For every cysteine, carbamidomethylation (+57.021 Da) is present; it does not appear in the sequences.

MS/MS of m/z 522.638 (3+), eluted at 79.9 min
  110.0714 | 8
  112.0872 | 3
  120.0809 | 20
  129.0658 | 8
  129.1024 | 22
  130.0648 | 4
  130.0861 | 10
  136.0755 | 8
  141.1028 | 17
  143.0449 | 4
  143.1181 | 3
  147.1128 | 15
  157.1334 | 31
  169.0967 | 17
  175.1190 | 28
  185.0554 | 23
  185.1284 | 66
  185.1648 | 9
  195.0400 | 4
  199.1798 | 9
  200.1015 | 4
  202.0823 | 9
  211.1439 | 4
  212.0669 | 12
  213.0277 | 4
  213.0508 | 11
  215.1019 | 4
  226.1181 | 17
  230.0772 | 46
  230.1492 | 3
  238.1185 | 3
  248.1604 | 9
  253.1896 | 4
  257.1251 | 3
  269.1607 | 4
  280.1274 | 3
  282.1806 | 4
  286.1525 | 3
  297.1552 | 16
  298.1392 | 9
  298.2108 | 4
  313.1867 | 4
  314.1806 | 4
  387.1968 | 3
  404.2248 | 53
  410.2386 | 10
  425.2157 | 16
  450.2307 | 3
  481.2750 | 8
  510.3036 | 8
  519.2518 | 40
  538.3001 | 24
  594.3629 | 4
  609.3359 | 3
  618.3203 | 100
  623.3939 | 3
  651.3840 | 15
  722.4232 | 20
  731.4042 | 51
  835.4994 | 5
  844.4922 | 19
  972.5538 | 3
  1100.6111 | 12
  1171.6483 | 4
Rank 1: IALPAGAQLIVDTQR (uncertain); LALPAGAQLIVDTQR (uncertain)
Measured neutral mass: 1564.892 Da
Assigned peaks, assuming the first: 618.3203 y5, 185.1284 b2, 404.2248 y3, 731.4042 y6, 519.2518 y4, 157.1334 a2, 175.1190 y1, 538.3001 internal PAGAQL, 722.4232 b8, 844.4922 y7, 169.0967 internal PA, 226.1181 internal PAG, 141.1028 internal PA-CO, 425.2157 internal PAGAQ, 297.1552 internal PAGA, 1100.6111 y10, 129.0658 internal AG, 835.4994 b9, 211.1439 internal LP, 298.2108 b3, 215.1019 internal VD, 200.1015 internal AQ, 282.1806 internal ALP, 313.1867 internal AQL, 594.3629 b7, 1171.6483 y11, 112.0872 Imm-R-NH3, 387.1968 y3-NH3, 286.1525 y2-NH3, 257.1251 internal GAQ, 972.5538 y8

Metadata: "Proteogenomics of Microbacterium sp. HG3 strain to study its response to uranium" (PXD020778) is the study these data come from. Biological source: Microbacterium sp. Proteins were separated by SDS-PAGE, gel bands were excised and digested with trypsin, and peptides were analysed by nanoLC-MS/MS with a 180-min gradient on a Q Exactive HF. Recorded for this sample: strain: HG3. The sample was digested using trypsin. Acquisition instrument: Q Exactive HF.